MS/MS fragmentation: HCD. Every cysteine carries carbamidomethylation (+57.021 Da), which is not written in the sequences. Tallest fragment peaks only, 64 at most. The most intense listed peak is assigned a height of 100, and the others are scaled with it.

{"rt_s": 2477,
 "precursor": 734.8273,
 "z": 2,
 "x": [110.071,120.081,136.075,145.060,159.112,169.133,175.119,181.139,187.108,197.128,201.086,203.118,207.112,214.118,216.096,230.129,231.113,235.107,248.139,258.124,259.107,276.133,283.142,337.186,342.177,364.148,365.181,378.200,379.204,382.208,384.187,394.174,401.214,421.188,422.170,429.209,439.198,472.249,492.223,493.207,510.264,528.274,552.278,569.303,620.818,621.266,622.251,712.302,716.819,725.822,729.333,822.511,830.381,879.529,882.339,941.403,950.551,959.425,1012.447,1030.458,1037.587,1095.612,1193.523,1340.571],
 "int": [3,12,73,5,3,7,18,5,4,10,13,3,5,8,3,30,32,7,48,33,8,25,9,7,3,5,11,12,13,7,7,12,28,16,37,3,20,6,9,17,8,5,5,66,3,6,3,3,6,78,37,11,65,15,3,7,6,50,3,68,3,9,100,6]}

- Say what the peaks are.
  175.119 = y1; 401.214 = y3; 472.249 = y4; 569.303 = y5; 729.333 = y6; 830.381 = y7; 959.425 = y8; 1030.458 = y9; 1193.523 = y10; 276.133 = b2; 439.198 = b3; 384.187 = y3-17; 552.278 = y5-17; 712.302 = y6-17; 1012.447 = y9-18; 258.124 = b2-18; 259.107 = b2-17; 421.188 = b3-18; 422.170 = b3-17; 492.223 = b4-18; 493.207 = b4-17; 621.266 = b5-18; 622.251 = b5-17; 882.339 = b7-18; 248.139 = a2; 725.822 = parent-18^2+; 201.086 = int AE; 207.112 = int YA-28; 235.107 = int YA; 364.148 = int YAE; 120.081 = F immonium; 136.075 = Y immonium

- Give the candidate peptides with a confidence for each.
    QFYAETCPAPER, 99%

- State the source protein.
  Unconventional myosin-Ic (MYO1C, O00159), residues 155 to 166.

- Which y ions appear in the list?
  y1, y3, y4, y5, y6, y7, y8, y9 and y10.

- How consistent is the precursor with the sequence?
  The calculated value is m/z 734.8299, and the resulting error is -3.5 ppm.